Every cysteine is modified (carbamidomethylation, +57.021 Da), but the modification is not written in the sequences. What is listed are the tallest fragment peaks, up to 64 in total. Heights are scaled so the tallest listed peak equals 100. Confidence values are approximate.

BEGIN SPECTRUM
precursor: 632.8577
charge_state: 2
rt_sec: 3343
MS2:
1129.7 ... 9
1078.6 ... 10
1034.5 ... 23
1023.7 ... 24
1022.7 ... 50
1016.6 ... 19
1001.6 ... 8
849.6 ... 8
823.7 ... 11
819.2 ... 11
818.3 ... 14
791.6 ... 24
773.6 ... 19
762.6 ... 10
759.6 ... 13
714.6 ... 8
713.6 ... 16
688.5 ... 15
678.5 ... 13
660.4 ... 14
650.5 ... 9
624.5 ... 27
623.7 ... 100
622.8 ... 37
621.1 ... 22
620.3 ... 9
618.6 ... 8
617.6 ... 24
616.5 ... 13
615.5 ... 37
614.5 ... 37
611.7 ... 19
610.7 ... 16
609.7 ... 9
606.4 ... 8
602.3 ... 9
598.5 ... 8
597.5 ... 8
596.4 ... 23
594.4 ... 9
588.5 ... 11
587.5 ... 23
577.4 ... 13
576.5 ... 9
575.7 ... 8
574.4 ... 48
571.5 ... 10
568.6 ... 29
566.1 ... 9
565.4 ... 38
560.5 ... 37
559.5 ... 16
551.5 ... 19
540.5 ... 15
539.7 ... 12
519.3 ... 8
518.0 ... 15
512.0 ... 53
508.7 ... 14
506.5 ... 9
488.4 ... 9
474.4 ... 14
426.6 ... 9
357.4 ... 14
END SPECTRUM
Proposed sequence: EK[Label:13C(6)]LEATINELV [0.99]
Modified residues: a heavy SILAC label on K2 | Matched intensity: 35% | Bond coverage: 8 of 10 | Observed mass: 1263.701 Da | Order taken from the database: L3-E4, N8-E9
Interpreted peaks:
ion	m/z
y4	474.4
y5	587.5
y6	688.5
y7	759.6
y9	1001.6
y10++	568.6
b4	506.5
b5	577.4
b6	678.5
b7	791.6
b9	1034.5
b10++	574.4
b4-H2O	488.4
b6-H2O	660.4
b7-H2O	773.6
b9-H2O	1016.6
b10-H2O	1129.7
prec-H2O++	623.7
y5 M+1	588.5

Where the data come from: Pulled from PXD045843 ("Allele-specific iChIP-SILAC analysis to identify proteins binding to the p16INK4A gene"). Material from Homo sapiens was analysed. Insertional ChIP (iChIP) was used to identify proteins binding to the p16INK4A gene in the human colon cancer cell line HCT116. A LexA-binding element was knocked into the p16INK4A promoter, a 3xFLAG-tagged LexA DNA-binding domain was expressed, and heavy and light SILAC-labelled cells were mixed, immunoprecipitated with anti-FLAG and analysed by LC-MS/MS. Sample conditions: strain: HCT116; material: cells; treatment: anti-FLAG immunoprecipitation (iChIP of p16INK4A locus). Protease for the digest: trypsin. Fragment spectra were generated by CID and measured on LTQ Orbitrap Velos. The fragment scans are low resolution (about ±0.5 m/z).